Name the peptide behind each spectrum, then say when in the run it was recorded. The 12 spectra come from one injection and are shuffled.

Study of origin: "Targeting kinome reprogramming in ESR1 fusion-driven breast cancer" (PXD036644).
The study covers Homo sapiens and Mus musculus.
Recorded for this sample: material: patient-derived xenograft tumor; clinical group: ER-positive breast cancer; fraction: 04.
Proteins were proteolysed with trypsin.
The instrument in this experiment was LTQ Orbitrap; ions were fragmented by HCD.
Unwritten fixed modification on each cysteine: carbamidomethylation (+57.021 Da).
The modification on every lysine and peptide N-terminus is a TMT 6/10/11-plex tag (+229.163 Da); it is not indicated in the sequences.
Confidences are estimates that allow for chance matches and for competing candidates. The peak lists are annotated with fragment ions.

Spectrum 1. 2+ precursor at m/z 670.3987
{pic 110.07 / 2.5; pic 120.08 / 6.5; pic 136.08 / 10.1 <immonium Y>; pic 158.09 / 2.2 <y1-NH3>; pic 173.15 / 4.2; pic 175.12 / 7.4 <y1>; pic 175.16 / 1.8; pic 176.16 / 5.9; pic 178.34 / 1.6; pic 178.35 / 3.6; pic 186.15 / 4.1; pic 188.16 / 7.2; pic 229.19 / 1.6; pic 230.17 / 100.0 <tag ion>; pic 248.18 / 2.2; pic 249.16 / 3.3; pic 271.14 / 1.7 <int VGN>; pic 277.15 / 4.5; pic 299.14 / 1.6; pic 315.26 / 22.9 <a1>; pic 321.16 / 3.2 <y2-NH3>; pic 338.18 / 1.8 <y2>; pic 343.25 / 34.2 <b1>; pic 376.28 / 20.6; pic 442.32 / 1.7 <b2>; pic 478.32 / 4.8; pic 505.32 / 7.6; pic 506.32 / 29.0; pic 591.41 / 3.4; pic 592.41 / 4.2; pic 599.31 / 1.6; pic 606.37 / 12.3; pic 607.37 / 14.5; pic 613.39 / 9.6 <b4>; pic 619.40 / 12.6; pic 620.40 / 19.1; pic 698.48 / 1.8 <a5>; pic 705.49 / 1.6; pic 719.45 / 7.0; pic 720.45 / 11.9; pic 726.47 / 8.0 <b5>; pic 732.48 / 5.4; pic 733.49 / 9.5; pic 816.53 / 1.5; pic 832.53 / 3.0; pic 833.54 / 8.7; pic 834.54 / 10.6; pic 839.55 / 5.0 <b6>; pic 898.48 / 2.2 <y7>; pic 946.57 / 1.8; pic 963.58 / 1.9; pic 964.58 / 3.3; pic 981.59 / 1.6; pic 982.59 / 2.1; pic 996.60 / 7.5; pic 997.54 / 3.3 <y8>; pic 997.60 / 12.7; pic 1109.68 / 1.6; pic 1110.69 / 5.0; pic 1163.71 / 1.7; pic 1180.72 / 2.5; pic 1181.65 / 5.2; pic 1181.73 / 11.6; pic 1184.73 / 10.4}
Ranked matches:
#1 IVGNLLYYR (confidence 0.99)
Likely co-fragmented peptide: LYLLTEK (2+), giving y1 376.28, y2 505.32, b2 506.32, y3 606.37, b3 619.40, y4 719.45, b4 732.48, y5 832.53, b5 833.54
Retention time: 76.7 min

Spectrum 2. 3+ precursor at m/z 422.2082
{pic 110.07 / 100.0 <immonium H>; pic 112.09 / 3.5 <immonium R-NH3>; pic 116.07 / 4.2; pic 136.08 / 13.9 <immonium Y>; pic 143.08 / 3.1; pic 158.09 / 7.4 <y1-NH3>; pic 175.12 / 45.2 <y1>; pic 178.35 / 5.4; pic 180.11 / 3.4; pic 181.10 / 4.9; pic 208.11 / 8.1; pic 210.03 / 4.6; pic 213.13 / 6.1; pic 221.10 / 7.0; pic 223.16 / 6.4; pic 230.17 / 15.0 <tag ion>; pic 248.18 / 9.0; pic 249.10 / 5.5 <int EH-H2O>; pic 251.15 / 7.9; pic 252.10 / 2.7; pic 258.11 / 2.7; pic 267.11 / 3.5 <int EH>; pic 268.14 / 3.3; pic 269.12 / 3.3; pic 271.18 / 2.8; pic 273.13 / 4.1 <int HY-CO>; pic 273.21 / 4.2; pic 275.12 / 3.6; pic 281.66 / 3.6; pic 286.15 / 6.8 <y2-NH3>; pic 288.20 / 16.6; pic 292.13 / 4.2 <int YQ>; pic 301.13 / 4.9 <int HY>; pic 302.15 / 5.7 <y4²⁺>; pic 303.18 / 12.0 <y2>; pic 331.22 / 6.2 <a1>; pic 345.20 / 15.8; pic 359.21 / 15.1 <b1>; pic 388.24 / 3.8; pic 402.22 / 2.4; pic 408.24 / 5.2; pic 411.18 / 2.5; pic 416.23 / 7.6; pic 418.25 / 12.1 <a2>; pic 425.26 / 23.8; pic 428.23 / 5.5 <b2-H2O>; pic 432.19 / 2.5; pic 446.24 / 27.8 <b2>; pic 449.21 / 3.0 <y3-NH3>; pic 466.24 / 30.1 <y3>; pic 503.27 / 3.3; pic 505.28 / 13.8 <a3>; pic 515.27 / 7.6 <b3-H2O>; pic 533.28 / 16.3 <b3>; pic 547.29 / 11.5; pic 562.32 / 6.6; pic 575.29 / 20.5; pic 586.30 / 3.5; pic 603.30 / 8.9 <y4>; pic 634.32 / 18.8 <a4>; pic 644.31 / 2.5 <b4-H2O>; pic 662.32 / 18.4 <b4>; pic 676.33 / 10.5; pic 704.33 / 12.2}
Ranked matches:
#1 ESSEHYQR (confidence 0.99)
Retention time: 20.3 min

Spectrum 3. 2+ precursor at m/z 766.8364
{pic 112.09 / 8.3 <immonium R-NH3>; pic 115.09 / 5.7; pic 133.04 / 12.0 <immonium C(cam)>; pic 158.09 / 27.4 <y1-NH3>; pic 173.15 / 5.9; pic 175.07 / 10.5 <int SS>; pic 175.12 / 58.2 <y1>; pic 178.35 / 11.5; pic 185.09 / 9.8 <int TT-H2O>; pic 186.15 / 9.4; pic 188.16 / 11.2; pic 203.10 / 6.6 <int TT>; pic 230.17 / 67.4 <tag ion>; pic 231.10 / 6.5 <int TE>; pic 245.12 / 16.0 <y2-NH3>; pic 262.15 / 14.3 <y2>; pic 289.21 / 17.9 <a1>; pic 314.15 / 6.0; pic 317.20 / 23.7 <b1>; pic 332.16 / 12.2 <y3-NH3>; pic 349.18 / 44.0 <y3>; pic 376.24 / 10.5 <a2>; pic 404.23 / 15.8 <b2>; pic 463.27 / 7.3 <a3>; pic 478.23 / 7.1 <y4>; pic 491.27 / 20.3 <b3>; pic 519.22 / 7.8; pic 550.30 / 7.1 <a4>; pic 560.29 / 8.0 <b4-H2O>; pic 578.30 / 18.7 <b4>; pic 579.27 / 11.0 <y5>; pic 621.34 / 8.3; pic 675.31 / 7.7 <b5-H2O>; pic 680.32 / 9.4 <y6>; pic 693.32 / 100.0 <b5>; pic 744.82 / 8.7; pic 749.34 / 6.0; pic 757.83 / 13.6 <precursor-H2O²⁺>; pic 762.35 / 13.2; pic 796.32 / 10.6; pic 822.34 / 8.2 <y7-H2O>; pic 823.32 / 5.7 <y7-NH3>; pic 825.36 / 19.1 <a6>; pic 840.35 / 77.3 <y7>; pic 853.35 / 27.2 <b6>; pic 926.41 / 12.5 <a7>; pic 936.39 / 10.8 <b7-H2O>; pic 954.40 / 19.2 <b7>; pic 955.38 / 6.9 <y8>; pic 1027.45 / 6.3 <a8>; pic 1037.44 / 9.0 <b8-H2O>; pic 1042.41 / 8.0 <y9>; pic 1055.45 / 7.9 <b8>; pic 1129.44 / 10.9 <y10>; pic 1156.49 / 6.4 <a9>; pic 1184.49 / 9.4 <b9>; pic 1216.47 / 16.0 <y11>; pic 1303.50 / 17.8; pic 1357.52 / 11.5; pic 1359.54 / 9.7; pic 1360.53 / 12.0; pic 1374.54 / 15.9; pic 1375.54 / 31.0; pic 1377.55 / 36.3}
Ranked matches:
#1 SSSSDCTTESSR (confidence 0.99)
Retention time: 19.4 min

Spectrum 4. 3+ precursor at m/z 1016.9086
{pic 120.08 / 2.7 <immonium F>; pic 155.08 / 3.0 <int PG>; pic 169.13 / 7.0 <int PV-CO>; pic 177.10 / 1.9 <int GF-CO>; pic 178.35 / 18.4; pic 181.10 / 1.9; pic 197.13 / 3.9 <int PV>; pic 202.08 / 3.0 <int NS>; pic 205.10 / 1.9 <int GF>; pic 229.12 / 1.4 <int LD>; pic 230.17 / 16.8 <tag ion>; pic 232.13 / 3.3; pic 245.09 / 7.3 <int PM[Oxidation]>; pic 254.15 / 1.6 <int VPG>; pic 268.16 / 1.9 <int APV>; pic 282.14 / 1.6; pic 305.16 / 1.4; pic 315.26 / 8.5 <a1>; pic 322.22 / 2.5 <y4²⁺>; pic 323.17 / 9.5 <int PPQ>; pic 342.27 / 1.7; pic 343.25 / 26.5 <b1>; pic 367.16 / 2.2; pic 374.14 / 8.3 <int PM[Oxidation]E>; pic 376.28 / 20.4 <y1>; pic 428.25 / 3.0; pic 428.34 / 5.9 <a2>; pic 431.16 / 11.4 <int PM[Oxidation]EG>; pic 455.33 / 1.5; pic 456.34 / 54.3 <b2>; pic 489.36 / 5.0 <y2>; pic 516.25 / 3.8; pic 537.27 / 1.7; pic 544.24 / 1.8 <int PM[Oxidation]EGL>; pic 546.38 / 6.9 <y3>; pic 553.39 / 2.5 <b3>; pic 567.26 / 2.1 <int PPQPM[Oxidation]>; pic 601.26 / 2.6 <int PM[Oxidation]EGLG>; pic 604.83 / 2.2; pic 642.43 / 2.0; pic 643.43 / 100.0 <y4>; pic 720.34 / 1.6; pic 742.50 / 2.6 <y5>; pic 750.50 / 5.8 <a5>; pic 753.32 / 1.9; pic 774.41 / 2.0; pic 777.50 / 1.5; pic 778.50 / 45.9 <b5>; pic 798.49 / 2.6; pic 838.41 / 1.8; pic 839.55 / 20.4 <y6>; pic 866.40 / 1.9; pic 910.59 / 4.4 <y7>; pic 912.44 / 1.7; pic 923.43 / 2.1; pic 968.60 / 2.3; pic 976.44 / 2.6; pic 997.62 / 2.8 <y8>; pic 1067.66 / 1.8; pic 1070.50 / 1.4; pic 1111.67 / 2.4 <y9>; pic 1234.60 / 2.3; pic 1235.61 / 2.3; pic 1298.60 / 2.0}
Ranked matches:
#1 IIPPQPM[Oxidation]EGLGFLDALNSAPVPGIK (confidence 0.99)
Retention time: 101.5 min

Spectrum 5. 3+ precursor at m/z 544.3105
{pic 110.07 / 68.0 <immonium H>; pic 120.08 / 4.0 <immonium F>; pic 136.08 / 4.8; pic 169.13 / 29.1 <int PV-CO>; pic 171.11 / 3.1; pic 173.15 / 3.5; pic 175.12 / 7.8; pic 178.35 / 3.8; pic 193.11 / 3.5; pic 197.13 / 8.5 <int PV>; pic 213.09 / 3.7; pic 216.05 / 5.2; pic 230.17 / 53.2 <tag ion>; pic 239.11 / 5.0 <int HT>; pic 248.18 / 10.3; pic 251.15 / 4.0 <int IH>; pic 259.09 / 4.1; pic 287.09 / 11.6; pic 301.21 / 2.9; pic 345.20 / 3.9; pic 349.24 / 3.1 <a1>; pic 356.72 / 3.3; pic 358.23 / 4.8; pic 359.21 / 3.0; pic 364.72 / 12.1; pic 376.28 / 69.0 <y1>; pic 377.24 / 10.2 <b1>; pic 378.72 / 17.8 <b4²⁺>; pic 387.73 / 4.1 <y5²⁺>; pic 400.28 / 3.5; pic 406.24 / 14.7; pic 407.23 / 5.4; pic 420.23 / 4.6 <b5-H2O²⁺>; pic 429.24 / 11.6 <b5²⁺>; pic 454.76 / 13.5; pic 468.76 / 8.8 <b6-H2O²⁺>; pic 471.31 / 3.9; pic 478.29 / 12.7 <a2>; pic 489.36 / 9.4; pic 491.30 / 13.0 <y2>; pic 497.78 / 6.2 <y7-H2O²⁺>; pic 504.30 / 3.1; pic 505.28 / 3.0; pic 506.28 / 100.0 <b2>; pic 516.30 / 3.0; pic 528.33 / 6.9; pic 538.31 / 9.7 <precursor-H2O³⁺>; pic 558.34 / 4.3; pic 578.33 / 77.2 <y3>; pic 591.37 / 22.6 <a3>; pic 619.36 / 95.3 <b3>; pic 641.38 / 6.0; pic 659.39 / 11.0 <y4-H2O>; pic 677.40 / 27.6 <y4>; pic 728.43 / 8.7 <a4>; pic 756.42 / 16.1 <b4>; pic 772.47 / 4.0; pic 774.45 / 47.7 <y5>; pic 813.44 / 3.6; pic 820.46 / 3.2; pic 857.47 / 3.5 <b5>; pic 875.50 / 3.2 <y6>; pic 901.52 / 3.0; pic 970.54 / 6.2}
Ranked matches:
#1 FEIHTPVSDK (confidence 0.99)
Retention time: 55.4 min

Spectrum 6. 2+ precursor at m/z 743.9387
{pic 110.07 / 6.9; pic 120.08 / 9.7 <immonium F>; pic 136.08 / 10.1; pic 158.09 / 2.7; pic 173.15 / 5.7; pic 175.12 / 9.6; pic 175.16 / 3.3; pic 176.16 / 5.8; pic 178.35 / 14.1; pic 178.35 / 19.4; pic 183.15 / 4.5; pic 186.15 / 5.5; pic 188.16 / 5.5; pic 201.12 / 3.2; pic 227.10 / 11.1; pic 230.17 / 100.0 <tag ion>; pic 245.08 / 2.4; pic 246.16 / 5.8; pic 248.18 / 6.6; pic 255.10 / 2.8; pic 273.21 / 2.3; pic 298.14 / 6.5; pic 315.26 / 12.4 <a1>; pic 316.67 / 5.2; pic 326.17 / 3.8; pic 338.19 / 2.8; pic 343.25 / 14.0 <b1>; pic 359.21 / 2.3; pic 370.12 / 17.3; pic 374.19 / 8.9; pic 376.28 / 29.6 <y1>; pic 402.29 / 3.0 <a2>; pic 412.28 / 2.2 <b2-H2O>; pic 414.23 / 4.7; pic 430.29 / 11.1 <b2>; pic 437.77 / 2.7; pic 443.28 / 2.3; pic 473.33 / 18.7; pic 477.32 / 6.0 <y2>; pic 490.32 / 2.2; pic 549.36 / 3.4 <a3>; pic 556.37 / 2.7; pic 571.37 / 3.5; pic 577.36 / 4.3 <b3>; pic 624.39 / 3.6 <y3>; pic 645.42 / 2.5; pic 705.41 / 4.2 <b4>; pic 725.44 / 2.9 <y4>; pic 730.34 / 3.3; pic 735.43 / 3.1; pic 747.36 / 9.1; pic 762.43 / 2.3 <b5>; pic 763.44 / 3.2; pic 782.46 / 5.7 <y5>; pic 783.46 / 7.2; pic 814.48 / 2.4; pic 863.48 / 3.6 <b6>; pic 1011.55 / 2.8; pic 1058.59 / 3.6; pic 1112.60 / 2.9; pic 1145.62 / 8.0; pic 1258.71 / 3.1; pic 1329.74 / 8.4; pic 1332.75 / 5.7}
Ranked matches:
#1 LSFQGTFTK (confidence 0.99)
Retention time: 70.5 min

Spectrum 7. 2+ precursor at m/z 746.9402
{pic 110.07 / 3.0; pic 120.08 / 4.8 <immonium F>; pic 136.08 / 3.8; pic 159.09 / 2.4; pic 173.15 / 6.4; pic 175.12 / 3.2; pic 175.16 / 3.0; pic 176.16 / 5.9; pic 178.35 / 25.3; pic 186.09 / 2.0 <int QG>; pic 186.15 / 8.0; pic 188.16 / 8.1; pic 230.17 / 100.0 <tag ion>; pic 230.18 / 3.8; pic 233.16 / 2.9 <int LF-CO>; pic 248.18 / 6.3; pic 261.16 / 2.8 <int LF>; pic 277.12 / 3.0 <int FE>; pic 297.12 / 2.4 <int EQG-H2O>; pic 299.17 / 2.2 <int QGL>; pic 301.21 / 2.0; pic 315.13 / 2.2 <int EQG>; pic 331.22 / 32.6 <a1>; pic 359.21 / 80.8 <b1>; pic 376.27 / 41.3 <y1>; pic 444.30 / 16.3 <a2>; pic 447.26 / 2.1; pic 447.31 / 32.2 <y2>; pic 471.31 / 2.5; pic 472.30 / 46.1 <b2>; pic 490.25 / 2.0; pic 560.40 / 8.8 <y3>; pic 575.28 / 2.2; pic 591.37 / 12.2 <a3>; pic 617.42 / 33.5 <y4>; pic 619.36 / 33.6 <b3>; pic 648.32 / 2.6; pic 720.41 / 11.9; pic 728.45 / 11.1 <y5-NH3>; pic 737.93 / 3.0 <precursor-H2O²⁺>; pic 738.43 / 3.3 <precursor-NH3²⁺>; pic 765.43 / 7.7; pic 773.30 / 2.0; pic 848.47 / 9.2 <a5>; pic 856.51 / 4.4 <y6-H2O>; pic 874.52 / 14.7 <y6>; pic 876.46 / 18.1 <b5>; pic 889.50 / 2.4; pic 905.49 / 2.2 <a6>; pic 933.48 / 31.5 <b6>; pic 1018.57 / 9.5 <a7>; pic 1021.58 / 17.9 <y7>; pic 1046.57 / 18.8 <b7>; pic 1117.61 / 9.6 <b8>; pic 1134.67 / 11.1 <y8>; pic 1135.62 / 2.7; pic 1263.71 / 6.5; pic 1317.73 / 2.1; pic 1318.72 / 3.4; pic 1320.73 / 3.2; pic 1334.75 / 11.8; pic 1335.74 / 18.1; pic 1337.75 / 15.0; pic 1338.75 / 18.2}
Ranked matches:
#1 ELFEQGLAK (confidence 0.99)
Retention time: 67.2 min

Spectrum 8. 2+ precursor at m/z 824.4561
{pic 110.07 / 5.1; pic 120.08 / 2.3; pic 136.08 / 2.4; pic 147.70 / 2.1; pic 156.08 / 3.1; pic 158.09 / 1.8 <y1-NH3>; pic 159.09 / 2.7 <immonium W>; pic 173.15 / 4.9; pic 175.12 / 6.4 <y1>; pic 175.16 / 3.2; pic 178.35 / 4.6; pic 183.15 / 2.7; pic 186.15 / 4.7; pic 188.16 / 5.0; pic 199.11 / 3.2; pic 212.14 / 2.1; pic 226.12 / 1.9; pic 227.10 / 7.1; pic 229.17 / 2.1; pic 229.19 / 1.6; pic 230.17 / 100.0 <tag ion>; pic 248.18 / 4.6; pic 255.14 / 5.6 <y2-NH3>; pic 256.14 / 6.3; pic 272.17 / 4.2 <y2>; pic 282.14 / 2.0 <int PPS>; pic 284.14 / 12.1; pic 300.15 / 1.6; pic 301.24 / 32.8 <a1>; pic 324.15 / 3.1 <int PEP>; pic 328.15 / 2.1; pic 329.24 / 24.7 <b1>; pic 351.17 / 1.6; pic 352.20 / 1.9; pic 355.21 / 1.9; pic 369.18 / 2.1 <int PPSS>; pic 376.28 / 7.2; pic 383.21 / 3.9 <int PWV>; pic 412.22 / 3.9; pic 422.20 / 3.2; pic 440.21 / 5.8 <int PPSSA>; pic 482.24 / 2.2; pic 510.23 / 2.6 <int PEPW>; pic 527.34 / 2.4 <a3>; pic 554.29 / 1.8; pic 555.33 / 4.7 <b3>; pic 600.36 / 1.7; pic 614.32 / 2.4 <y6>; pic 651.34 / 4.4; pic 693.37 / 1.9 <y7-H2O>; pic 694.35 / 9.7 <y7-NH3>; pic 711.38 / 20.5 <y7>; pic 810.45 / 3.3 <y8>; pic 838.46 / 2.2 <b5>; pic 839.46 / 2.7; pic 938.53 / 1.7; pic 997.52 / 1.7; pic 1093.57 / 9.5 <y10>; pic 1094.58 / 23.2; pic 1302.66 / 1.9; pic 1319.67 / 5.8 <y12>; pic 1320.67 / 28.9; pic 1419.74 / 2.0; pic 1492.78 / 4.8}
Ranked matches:
#1 VPEPWVPPSSAPR (confidence 0.99)
Retention time: 65.9 min

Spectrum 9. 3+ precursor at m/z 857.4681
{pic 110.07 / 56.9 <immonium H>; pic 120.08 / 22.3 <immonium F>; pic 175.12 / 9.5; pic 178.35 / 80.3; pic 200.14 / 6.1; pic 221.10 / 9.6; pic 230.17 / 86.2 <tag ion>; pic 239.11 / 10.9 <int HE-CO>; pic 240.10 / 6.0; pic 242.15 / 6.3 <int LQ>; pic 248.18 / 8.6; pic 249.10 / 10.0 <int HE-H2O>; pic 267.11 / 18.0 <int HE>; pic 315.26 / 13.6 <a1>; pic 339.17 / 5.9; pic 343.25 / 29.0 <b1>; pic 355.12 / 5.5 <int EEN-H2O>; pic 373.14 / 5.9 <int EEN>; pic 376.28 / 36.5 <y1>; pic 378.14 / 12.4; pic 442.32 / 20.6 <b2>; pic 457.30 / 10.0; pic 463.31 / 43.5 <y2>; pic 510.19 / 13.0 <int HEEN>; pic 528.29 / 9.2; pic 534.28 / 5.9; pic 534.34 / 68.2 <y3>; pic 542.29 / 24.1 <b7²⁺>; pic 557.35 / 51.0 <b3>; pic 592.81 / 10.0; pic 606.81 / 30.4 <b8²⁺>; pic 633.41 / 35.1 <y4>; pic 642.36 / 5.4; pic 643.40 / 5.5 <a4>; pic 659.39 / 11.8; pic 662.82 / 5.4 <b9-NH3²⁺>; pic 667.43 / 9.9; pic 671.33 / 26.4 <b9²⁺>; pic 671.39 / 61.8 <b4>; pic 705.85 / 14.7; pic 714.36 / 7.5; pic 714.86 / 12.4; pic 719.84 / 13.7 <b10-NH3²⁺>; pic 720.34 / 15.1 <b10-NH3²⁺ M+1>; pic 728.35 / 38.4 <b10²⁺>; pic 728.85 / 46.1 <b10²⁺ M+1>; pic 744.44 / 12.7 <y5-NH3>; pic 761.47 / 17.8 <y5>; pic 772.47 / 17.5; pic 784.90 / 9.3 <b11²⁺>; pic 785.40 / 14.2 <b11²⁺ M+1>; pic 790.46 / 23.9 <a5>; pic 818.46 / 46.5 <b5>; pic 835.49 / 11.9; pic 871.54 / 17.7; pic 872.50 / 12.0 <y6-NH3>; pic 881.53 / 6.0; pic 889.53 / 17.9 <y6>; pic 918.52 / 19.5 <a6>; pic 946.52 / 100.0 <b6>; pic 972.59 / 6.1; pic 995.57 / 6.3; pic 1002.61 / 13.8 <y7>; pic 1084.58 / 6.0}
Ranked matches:
#1 LVDNFQHEENLLQQVASK (confidence 0.99)
Retention time: 87.0 min

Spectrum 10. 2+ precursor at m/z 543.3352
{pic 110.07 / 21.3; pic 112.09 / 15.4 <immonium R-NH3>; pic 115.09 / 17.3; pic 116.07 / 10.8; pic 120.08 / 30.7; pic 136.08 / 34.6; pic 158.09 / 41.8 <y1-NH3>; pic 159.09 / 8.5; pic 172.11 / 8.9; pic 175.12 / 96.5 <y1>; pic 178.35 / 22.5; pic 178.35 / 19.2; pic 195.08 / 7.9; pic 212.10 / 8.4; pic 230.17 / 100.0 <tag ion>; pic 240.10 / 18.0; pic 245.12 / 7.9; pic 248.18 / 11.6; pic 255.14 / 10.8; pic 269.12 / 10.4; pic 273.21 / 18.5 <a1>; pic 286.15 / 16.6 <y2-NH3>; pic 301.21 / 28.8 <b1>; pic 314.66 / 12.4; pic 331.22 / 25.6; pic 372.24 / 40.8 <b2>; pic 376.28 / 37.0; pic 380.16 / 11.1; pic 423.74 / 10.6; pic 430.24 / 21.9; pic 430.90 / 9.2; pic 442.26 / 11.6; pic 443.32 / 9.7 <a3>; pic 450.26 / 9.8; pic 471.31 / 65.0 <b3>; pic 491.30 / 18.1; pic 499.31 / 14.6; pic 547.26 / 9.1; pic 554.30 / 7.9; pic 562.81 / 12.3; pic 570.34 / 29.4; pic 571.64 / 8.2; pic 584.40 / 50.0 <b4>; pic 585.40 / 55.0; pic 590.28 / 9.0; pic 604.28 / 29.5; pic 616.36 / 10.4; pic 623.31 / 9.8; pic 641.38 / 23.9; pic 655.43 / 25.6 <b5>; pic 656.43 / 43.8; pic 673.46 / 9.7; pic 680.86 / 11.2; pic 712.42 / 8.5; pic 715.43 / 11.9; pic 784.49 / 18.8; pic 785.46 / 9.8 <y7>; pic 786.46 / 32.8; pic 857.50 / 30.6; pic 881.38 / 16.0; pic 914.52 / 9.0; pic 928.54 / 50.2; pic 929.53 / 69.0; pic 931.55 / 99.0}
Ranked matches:
#1 AAVLAQQR (confidence 0.99)
Retention time: 33.3 min

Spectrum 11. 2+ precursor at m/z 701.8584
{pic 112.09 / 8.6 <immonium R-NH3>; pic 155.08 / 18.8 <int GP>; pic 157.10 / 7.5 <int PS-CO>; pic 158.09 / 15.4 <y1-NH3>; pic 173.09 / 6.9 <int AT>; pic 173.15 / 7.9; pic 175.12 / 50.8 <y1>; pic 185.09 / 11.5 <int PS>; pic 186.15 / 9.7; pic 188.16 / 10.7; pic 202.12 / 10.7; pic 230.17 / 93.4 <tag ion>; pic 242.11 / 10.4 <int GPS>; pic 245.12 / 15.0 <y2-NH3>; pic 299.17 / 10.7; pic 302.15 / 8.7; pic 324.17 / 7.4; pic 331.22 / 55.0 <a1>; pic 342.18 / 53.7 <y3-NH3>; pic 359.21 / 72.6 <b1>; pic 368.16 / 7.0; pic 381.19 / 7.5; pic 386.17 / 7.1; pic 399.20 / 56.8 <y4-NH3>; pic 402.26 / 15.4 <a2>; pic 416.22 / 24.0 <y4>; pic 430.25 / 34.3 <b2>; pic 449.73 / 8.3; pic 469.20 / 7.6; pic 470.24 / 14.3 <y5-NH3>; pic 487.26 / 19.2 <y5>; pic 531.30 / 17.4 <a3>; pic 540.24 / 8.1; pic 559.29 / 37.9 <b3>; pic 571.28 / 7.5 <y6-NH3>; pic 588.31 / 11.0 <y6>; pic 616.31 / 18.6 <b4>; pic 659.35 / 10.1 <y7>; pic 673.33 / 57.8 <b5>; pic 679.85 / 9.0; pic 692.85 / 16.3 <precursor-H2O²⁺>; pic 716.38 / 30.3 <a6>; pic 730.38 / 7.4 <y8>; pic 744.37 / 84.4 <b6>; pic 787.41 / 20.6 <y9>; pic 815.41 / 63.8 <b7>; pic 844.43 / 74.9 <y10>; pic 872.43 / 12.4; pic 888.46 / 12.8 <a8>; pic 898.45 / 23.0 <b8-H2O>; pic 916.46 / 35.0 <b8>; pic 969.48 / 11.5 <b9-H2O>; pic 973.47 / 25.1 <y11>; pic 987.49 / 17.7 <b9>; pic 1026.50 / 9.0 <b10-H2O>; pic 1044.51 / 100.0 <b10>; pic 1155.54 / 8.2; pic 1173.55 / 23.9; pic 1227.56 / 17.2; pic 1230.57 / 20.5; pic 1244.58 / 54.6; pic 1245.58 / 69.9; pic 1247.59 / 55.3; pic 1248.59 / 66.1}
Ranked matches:
#1 EAEGGAATAGPSR (confidence 0.99)
Retention time: 24.6 min

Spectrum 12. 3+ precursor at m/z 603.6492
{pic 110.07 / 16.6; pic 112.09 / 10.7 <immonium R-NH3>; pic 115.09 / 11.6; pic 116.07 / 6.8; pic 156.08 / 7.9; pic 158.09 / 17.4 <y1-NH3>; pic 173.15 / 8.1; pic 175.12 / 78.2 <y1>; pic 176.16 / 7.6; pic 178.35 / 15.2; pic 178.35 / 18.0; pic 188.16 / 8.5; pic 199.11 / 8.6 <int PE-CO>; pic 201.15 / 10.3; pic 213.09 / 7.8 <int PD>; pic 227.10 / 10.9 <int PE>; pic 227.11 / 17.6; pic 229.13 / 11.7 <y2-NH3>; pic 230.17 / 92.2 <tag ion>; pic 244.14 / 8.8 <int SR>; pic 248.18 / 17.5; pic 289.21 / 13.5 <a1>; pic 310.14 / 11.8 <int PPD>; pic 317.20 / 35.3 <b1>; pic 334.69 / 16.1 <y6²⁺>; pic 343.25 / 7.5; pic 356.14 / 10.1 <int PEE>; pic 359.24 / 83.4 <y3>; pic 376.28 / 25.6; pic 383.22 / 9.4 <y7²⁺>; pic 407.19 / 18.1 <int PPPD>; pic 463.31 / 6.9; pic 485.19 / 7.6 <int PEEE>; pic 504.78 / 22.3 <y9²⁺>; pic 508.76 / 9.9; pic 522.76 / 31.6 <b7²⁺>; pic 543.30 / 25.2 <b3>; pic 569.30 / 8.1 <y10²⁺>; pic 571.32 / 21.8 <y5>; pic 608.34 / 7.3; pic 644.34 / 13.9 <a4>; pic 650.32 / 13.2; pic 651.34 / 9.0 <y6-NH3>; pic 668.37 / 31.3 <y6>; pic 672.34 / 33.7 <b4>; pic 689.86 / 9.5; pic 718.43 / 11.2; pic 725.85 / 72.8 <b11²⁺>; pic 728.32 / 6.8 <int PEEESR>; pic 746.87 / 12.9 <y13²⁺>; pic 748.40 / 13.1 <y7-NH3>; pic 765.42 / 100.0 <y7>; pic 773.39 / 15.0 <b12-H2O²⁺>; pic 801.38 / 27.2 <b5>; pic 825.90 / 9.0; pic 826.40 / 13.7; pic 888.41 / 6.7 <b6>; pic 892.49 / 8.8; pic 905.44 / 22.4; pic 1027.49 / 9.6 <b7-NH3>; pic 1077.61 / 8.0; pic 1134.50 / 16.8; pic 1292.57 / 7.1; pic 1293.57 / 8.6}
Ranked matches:
#1 SPEEESRPPPDLAR (confidence 0.99)
Retention time: 33.0 min